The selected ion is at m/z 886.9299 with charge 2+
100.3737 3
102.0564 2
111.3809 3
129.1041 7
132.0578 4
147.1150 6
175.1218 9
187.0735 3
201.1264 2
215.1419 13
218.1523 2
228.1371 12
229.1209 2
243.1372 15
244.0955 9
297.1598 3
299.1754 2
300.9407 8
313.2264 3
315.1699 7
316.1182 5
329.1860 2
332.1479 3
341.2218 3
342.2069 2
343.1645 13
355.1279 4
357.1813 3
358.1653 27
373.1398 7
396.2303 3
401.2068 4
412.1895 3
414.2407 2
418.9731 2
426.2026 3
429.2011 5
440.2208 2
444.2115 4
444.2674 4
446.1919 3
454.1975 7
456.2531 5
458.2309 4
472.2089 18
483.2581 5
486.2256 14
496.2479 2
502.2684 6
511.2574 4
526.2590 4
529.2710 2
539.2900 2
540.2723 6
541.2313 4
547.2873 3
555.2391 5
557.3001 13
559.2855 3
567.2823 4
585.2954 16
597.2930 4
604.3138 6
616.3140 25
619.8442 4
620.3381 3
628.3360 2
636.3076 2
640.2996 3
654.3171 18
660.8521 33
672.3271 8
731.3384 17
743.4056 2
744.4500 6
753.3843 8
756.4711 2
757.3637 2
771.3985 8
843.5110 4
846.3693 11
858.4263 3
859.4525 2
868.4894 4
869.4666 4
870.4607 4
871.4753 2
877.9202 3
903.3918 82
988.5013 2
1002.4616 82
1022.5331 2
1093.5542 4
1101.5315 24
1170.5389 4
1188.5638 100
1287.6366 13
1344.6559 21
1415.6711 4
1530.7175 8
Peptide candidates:
* IEDAGVSVVGDDGGPTER (99%)
Formula: C72H117N21O31
Share of listed intensity explained: 70%
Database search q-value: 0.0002
Protein: RNA polymerase sigma factor SigA (rpoD, A0AAW9K4B5)
Position in protein: 56-73
Protein's organism: Carnobacterium maltaromaticum
Neutral mass: 1771.845 Da
Stretches of unproven order: I1-E2, P15-E17
Ion assignments: 102.0564 [Imm-E], 175.1218 [y1], 187.0735 [int DA], 215.1419 [a2], 228.1371 [int AGV], 243.1372 [b2], 244.0955 [int DAG], 315.1699 [int AGVS], 316.1182 [int EDA], 343.1645 [int DAGV], 358.1653 [b3], 373.1398 [int EDAG], 401.2068 [a4], 429.2011 [b4], 458.2309 [a5], 486.2256 [b5], 502.2684 [y4], 557.3001 [a6], 559.2855 [y5], 567.2823 [b6-H2O], 585.2954 [b6], 616.3140 [y6], 654.3171 [b7-H2O], 672.3271 [b7], 731.3384 [y7], 743.4056 [a8], 753.3843 [b8-H2O], 771.3985 [b8], 846.3693 [y8], 870.4607 [b9], 877.9202 [prec-H2O++], 903.3918 [y9], 1002.4616 [y10], 1101.5315 [y11], 1188.5638 [y12], 1287.6366 [y13], 1344.6559 [y14], 1530.7175 [y16]

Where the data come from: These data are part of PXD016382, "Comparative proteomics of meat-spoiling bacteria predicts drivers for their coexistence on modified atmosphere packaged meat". The sample: material: bacterial cells; medium: meat simulation medium; time: exponential growth phase. Enzymatic digestion was performed using trypsin. Fragmentation was carried out by HCD, with Q Exactive HF-X as the instrument.